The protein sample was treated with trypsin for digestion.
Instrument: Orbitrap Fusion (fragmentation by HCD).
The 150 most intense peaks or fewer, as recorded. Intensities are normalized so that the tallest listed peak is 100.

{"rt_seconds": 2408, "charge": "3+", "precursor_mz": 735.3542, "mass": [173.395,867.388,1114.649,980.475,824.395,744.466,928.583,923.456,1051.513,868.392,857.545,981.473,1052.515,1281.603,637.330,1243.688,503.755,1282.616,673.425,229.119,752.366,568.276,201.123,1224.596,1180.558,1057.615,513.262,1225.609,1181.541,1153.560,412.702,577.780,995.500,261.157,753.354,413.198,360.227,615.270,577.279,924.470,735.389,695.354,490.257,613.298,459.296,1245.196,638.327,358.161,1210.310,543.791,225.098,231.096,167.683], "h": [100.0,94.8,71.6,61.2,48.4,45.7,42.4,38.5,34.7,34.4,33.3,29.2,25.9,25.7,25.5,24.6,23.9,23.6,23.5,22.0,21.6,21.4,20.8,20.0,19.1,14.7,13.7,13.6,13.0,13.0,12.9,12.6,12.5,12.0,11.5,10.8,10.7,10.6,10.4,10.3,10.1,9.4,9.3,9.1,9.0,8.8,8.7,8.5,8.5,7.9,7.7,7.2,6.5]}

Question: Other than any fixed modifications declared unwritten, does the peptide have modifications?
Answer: Yes, this peptide carries deamidation on N14.

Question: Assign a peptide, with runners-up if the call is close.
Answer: SHQLTQEVTEALDN[+0.9840]FDLSR
P(correct): 0.99
Runners-up: none in contention

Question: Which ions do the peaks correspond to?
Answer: 201.123 is internal-VT, 225.098 is b2, 229.119 is internal-EV, 412.702 is b7^2, 490.257 is y4, 503.755 is b9-H2O^2, 568.276 is b10-H2O^2, 577.279 is b10^2, 577.780 is b10^2 iso1, 637.330 is y5, 695.354 is b6, 752.366 is y6, 824.395 is b7, 867.388 is y7, 868.392 is y7 iso1, 923.456 is b8, 980.475 is y8, 981.473 is y8 iso1, 1051.513 is y9, 1052.515 is y9 iso1, 1153.560 is b10, 1180.558 is y10, 1224.596 is b11, 1225.609 is b11 iso1, 1281.603 is y11, 1282.616 is y11 iso1

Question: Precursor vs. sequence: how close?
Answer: Theoretical m/z = 735.3537, thus error = +0.7 ppm.

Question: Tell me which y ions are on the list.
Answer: y4, y5, y6, y7, y8, y9, y10 and y11.